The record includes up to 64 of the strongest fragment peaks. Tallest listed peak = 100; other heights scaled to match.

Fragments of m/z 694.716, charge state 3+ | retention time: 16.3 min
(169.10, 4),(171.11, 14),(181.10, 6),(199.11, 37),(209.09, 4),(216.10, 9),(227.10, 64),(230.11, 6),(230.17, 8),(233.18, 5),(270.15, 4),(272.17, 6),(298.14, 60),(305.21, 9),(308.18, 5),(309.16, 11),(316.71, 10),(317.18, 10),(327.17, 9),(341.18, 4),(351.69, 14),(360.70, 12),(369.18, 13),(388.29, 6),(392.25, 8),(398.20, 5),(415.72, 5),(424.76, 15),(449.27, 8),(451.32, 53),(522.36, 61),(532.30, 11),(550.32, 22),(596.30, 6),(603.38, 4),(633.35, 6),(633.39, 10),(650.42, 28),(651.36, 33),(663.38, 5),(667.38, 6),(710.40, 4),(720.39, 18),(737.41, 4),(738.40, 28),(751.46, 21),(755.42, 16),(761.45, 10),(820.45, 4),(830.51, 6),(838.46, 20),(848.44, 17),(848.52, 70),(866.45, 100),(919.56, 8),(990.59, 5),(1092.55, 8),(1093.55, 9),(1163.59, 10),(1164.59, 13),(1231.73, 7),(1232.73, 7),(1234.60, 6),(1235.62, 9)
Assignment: [+304.2071]-SGTTSQPEAAPTQAK[+304.2071]
Confidence in the match: 99%
Close rivals: none in contention
Formula: C76[13C]14H150N20[15N]4O31; Theoretical neutral mass: 2081.1250 Da; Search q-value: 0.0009; Source protein: Paladin (PALD1, Q9ULE6); Protein's organism: Homo sapiens; Precursor neutral mass: 2081.126 Da; Stretches of unproven order: P7-E8
Fragment annotation:
(169.10, 4) internal-AP,(171.11, 14) internal-PT-28,(181.10, 6) internal-PT-18,(199.11, 37) internal-PT,(209.09, 4) internal-PE-18,(216.10, 9) internal-SQ,(227.10, 64) internal-PE,(230.11, 6) internal-TQ,(230.17, 8) unassigned,(233.18, 5) unassigned,(270.15, 4) internal-APT,(272.17, 6) unassigned,(298.14, 60) internal-PEA,(305.21, 9) whole tag,(308.18, 5) unassigned,(309.16, 11) internal-PTQ-18,(316.71, 10) unassigned,(317.18, 10) unassigned,(327.17, 9) internal-PTQ,(341.18, 4) internal-AAPT,(351.69, 14) unassigned,(360.70, 12) unassigned,(369.18, 13) internal-PEAA,(388.29, 6) unassigned,(392.25, 8) b(1),(398.20, 5) internal-APTQ,(415.72, 5) unassigned,(424.76, 15) y(5)^2+,(449.27, 8) b(2),(451.32, 53) y(1),(522.36, 61) y(2),(532.30, 11) b(3)-18,(550.32, 22) b(3),(596.30, 6) unassigned,(603.38, 4) unassigned,(633.35, 6) unassigned,(633.39, 10) y(3)-17,(650.42, 28) y(3),(651.36, 33) b(4),(663.38, 5) unassigned,(667.38, 6) unassigned,(710.40, 4) a(5),(720.39, 18) b(5)-18,(737.41, 4) unassigned,(738.40, 28) b(5),(751.46, 21) y(4),(755.42, 16) unassigned,(761.45, 10) unassigned,(820.45, 4) unassigned,(830.51, 6) y(5)-18,(838.46, 20) a(6),(848.44, 17) b(6)-18,(848.52, 70) y(5),(866.45, 100) b(6),(919.56, 8) y(6),(990.59, 5) y(7),(1092.55, 8) b(8),(1093.55, 9) b(8) isotope,(1163.59, 10) b(9),(1164.59, 13) b(9) isotope,(1231.73, 7) unassigned,(1232.73, 7) unassigned,(1234.60, 6) unassigned,(1235.62, 9) unassigned

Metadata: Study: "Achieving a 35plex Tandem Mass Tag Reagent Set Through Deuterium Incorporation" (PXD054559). The sample comes from Homo sapiens. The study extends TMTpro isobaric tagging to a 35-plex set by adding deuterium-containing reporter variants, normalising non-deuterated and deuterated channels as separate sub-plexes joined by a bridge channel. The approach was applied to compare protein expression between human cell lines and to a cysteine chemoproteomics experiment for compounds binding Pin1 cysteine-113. Experimental condition: material: cells. Protease for the digest: trypsin. Tandem mass spectra were obtained by HCD.